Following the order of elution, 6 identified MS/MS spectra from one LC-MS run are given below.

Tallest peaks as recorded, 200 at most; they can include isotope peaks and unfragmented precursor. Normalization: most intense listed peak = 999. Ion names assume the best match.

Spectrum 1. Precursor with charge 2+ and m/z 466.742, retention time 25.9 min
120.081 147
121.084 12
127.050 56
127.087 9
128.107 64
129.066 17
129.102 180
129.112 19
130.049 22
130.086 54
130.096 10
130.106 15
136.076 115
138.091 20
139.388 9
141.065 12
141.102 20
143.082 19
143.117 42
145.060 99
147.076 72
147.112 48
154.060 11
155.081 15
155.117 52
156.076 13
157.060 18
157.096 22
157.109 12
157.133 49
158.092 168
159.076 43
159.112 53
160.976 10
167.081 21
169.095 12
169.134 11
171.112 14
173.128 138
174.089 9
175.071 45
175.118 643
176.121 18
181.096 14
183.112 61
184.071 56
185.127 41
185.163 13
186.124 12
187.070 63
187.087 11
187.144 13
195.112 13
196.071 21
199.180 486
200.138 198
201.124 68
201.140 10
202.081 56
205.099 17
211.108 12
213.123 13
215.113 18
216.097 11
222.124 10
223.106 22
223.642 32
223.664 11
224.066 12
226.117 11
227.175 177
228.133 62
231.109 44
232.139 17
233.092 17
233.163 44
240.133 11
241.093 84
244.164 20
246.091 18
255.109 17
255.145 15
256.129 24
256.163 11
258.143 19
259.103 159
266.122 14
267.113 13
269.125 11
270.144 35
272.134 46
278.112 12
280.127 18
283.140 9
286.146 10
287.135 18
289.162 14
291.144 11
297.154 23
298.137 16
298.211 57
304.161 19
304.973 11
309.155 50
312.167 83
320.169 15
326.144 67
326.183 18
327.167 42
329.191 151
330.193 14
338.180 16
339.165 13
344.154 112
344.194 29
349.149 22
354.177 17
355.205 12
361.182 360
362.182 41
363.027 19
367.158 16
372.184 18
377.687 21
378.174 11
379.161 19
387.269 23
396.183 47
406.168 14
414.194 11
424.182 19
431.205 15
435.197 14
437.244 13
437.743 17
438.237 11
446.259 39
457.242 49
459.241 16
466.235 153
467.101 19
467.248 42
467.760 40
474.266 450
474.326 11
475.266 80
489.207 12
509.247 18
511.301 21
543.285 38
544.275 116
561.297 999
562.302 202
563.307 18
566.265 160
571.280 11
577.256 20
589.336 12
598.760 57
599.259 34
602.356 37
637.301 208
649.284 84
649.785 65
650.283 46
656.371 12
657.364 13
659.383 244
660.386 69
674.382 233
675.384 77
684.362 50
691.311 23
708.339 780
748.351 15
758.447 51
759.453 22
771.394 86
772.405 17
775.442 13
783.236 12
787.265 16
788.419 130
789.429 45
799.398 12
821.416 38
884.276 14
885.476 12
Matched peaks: 175.118 is y1; 304.161 is y2; 361.182 is y3; 474.266 is y4; 561.297 is y5; 674.382 is y6; 788.419 is y7; 145.060 is b2; 259.103 is b3; 372.184 is b4; 157.109 is y1-H2O; 158.092 is y1-NH3; 287.135 is y2-NH3; 344.154 is y3-NH3; 457.242 is y4-NH3; 543.285 is y5-H2O; 544.275 is y5-NH3; 656.371 is y6-H2O; 771.394 is y7-NH3; 127.050 is b2-H2O; 241.093 is b3-H2O; 354.177 is b4-H2O; 231.109 is a3; 344.194 is a4; 143.117 is internal LG-CO; 159.076 is internal GE-CO; 171.112 is internal LG; 173.128 is internal LS-CO; 174.089 is internal SN-CO; 183.112 is internal LS-H2O; 184.071 is internal SN-H2O; 187.070 is internal GE; 200.138 is internal NL-CO; 201.124 is internal LS; 202.081 is internal SN; 228.133 is internal NL; 240.133 is internal SLG-H2O; 258.143 is internal SLG; 129.112 is imm R; 176.121 is y1 iso1; 201.140 is internal NL-CO iso1; 362.182 is y3 iso1; 475.266 is y4 iso1; 562.302 is y5 iso1; 563.307 is y5 iso2; 675.384 is y6 iso1; 789.429 is y7 iso1
Proposed peptides: {"GSNLSLGER": "firm"}
Theoretical neutral mass: 931.4723 Da | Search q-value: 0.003 | Source protein: HEAT repeat-containing protein 1 (Heatr1, G3X9B1) | Residues: 669-677 | Species: Mus musculus | Measured neutral mass: 931.469 Da

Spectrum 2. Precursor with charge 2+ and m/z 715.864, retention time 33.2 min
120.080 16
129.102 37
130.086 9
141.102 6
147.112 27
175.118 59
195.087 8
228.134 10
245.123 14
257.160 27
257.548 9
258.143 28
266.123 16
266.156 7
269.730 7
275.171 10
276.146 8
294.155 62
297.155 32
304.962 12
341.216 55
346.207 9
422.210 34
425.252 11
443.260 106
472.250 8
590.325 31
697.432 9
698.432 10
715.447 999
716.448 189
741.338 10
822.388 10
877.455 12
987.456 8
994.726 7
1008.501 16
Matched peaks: 147.112 is y1; 275.171 is y2; 346.207 is y3; 443.260 is y4; 590.325 is y5; 1008.501 is y9; 294.155 is b3; 422.210 is b4; 741.338 is b7; 987.456 is b9; 130.086 is y1-NH3; 257.160 is y2-H2O; 258.143 is y2-NH3; 425.252 is y4-H2O; 276.146 is b3-H2O; 822.388 is b8-H2O; 129.102 is a2; 266.156 is a3; 195.087 is internal GH; 266.123 is internal HQ; 297.155 is internal PAQ; 120.080 is imm F
Proposed peptides: {"VGHQMSTVFPAQK with an M+1 precursor": "firm"}
Theoretical neutral mass: 1428.7184 Da | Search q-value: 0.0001 | Source protein: Testis-expressed protein 15 (Tex15, F8VPN2) | Residues: 338-350 | Species: Mus musculus | Measured neutral mass: 1429.713 Da (M+1 peak)

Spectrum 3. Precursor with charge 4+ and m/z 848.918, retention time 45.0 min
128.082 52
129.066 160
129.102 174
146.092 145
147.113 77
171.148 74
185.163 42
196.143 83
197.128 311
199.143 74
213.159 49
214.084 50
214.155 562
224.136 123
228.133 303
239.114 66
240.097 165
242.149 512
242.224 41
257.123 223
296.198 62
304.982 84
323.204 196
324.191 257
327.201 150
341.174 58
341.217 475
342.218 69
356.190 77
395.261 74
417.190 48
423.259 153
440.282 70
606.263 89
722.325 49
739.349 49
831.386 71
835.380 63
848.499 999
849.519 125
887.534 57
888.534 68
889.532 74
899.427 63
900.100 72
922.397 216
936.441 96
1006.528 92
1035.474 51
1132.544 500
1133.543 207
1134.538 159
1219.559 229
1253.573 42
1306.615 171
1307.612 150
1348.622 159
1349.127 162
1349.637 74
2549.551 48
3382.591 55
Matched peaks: 147.113 is y1; 606.263 is y5; 835.380 is y7; 922.397 is y8; 1035.474 is y9; 1132.544 is y10; 1219.559 is y11; 1306.615 is y12; 722.325 is y13^2; 1348.622 is y26^2; 899.427 is y26^3; 242.149 is b2; 341.217 is b3; 440.282 is b4; 129.102 is y1-H2O; 224.136 is b2-H2O; 323.204 is b3-H2O; 324.191 is b3-NH3; 423.259 is b4-NH3; 1006.528 is b10-H2O; 214.155 is a2; 171.148 is internal VV-CO; 185.163 is internal LV-CO; 199.143 is internal VV; 213.159 is internal LV; 228.133 is internal VQ; 257.123 is internal QQ; 327.201 is internal VVQ; 356.190 is internal VQQ; 342.218 is b3 iso1; 1133.543 is y10 iso1; 1134.538 is y10 iso2; 1307.612 is y12 iso1; 1349.127 is y26^2 iso1; 1349.637 is y26^2 iso2
Proposed peptides: {"QLVVQQPSGSSVNHVTSISHSSPLSTQNC(cam)GQK with an M+1 precursor": "good"}
Theoretical neutral mass: 3390.6586 Da | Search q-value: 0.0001 | Source protein: Transcription initiation factor TFIID subunit 4B (Taf4b, G5E8Z2) | Residues: 522-553 | Species: Mus musculus | Measured neutral mass: 3391.643 Da (M+1 peak)

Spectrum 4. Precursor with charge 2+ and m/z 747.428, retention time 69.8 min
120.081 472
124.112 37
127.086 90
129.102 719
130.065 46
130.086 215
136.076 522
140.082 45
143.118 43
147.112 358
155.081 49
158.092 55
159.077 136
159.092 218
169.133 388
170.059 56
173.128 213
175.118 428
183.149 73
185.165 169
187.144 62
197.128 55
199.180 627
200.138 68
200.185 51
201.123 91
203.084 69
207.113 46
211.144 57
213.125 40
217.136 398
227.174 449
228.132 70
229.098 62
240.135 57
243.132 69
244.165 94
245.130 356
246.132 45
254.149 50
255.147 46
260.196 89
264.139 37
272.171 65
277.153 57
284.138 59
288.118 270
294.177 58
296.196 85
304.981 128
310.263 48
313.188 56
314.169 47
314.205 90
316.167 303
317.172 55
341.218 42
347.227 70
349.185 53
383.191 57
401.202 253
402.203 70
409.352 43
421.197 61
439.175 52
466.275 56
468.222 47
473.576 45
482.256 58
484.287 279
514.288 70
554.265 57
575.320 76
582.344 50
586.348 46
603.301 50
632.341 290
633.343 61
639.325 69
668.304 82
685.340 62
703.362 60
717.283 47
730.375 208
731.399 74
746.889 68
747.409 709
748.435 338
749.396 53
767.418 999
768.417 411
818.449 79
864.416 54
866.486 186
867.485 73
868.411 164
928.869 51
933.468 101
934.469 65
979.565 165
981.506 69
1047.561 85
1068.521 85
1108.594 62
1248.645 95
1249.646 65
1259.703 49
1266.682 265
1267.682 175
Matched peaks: 147.112 is y1; 260.196 is y2; 347.227 is y3; 484.287 is y4; 767.418 is y6; 866.486 is y7; 979.565 is y8; 1108.594 is y9; 1266.682 is y11; 227.174 is b2; 314.205 is b3; 514.288 is b5; 129.102 is y1-H2O; 130.086 is y1-NH3; 466.275 is y4-H2O; 749.396 is y6-H2O; 296.196 is b3-H2O; 199.180 is a2; 288.118 is internal SAE; 314.169 is internal AEL; 401.202 is internal LSAE; 421.197 is internal PWH; 159.092 is imm W; 200.185 is a2 iso1; 402.203 is internal LSAE iso1; 768.417 is y6 iso1; 867.485 is y7 iso1; 1267.682 is y11 iso1
Proposed peptides: {"ILSAELVPWHSLK with an M+1 precursor": "firm"}
Theoretical neutral mass: 1491.8449 Da | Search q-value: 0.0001 | Source protein: Centrosomal protein of 70 kDa (Cep70, Q6IQY5) | Residues: 434-446 | Species: Mus musculus | Measured neutral mass: 1492.841 Da (M+1 peak)

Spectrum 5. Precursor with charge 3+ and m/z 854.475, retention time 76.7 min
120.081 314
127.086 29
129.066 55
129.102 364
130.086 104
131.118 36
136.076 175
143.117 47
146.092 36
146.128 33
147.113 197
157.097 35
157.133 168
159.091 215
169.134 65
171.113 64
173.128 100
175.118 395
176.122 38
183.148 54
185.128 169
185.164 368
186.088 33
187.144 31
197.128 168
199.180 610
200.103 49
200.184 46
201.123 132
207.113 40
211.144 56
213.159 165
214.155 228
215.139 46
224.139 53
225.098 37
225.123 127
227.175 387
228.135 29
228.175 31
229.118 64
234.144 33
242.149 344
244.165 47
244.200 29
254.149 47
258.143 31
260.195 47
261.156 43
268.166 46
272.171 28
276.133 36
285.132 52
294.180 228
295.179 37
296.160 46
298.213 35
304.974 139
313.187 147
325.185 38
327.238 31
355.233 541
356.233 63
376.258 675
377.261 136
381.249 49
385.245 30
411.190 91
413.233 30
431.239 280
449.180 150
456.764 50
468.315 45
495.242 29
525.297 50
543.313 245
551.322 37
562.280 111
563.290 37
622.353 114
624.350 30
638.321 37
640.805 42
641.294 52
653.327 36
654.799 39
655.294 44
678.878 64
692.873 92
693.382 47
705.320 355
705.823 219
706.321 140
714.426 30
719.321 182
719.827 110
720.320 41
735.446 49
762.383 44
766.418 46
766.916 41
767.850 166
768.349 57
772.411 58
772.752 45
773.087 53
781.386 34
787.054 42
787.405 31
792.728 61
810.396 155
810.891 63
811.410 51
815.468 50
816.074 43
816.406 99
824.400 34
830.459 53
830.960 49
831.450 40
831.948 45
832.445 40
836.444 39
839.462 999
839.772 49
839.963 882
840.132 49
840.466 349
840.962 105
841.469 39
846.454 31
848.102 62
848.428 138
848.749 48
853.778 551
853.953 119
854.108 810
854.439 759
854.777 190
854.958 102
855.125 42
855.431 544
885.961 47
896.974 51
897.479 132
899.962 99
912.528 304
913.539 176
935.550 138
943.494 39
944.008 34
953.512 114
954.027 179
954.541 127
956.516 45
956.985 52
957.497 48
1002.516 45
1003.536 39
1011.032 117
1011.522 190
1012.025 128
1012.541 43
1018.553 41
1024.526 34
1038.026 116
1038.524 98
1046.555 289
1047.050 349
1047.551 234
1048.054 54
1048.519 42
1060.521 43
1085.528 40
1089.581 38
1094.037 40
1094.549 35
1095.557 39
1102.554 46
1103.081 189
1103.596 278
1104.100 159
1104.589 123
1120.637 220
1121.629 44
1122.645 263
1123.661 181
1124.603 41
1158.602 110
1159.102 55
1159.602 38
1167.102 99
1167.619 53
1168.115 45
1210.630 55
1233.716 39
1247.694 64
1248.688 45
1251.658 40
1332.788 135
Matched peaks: 147.113 is y1; 294.180 is y2; 431.239 is y3; 562.280 is y4; 762.383 is y6; 1012.541 is y8; 1210.630 is y10; 839.462 is y14^2; 896.974 is y15^2; 953.512 is y16^2; 1011.032 is y17^2; 1046.555 is y18^2; 1103.081 is y19^2; 1167.102 is y20^2; 227.175 is b2; 355.233 is b3; 468.315 is b4; 129.102 is y1-H2O; 130.086 is y1-NH3; 1095.557 is y9-H2O; 830.459 is y14-H2O^2; 1002.516 is y17-NH3^2; 1038.026 is y18-NH3^2; 1158.602 is y20-NH3^2; 1124.603 is b20-H2O^2; 199.180 is a2; 327.238 is a3; 313.187 is internal QLA; 120.081 is imm F; 200.184 is a2 iso1; 356.233 is b3 iso1; 830.960 is y14-H2O^2 iso1; 839.963 is y14^2 iso1; 840.466 is y14^2 iso2; 840.962 is y14^2 iso3; 897.479 is y15^2 iso1; 1038.524 is y18-NH3^2 iso1; 1047.050 is y18^2 iso1; 1047.551 is y18^2 iso2; 1048.054 is y18^2 iso3; 1159.102 is y20-NH3^2 iso1; 1159.602 is y20-NH3^2 iso2
Proposed peptides: {"LLQLADIDPTLRPTHLSLMHFK with an M+2 precursor": "firm"}
Theoretical neutral mass: 2558.4043 Da | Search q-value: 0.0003 | Source protein: Dimethyladenosine transferase 1, mitochondrial (Tfb1m, Q8JZM0) | Residues: 280-301 | Species: Mus musculus | Measured neutral mass: 2560.403 Da (M+2 peak)

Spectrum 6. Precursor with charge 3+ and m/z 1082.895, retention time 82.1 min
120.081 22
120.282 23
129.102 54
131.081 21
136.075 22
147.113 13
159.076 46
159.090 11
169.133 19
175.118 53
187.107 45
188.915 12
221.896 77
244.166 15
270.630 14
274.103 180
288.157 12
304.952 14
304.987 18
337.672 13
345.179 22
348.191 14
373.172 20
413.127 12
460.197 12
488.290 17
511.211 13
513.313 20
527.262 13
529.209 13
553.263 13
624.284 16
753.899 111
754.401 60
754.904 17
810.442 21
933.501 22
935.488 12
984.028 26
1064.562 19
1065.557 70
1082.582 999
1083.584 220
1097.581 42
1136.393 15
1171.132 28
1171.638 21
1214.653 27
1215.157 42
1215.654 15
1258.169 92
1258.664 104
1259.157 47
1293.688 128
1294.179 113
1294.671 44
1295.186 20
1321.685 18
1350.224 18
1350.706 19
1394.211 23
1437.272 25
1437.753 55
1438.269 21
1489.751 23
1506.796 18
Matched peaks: 175.118 is y1; 513.313 is y5; 1506.796 is y14; 753.899 is y14^2; 810.442 is y15^2; 933.501 is y17^2; 984.028 is y18^2; 1097.581 is y20^2; 1171.132 is y21^2; 1214.653 is y22^2; 1258.169 is y23^2; 1293.688 is y24^2; 1350.224 is y25^2; 1437.272 is y27^2; 159.076 is b2; 274.103 is b3; 373.172 is b4; 460.197 is b5; 1489.751 is y14-NH3; 131.081 is a2; 187.107 is internal VS; 288.157 is internal SSL; 348.191 is internal TFV; 120.081 is imm F; 754.401 is y14^2 iso1; 754.904 is y14^2 iso2; 1171.638 is y21^2 iso1; 1215.157 is y22^2 iso1; 1215.654 is y22^2 iso2; 1258.664 is y23^2 iso1; 1259.157 is y23^2 iso2; 1294.179 is y24^2 iso1; 1294.671 is y24^2 iso2
Proposed peptides: {"SADVSSLASSFNLTFVLPGQPETVERPGLAR with an M+1 precursor": "firm"}
Theoretical neutral mass: 3244.6728 Da | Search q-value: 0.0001 | Source protein: Centromere protein T (Cenpt, Q3TJM4) | Residues: 182-212 | Species: Mus musculus | Measured neutral mass: 3245.663 Da (M+1 peak)

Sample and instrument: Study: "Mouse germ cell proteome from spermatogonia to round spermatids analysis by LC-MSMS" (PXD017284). The sample is from Mus musculus. Sample details: material: male germ cells; fraction: fraction 5. For digestion, trypsin was used. Fragmentation was carried out by HCD, with Q Exactive HF as the instrument.